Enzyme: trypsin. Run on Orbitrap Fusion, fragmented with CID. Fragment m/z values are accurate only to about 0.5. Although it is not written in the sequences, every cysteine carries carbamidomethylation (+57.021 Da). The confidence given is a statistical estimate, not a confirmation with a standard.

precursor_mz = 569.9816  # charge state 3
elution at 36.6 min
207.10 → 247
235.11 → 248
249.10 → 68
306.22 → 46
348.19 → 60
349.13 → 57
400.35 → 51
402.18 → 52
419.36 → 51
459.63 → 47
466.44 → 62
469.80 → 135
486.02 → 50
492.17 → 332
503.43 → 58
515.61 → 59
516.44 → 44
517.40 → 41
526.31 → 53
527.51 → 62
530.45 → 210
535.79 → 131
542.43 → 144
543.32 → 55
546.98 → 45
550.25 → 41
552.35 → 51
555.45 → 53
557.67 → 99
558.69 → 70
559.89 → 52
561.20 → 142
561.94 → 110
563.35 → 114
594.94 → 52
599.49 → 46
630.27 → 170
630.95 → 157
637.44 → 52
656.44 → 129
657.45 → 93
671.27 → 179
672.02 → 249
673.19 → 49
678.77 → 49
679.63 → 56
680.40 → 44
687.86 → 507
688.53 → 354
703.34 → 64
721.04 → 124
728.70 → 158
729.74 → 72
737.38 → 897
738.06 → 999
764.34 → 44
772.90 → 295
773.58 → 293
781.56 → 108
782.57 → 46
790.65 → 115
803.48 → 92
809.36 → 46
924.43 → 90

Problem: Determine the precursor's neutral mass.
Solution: 1706.923 Da; that is (m/z − 1.00728) times 3.

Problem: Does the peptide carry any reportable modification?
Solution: Modifications to report: none.

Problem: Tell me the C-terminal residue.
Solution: K (lysine).

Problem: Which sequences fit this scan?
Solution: YAVDAEKKFGPQLNK, 0.99

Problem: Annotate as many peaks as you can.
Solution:
207.10,a2
235.11,b2
306.22,a3
402.18,y7 2+
466.44,y8 2+
492.17,y13 3+
530.45,y9 2+
555.45,b10 2+
599.49,y5
630.27,y11 2+
656.44,y6
687.86,y12 2+
737.38,y13 2+
781.56,b14 2+
803.48,y7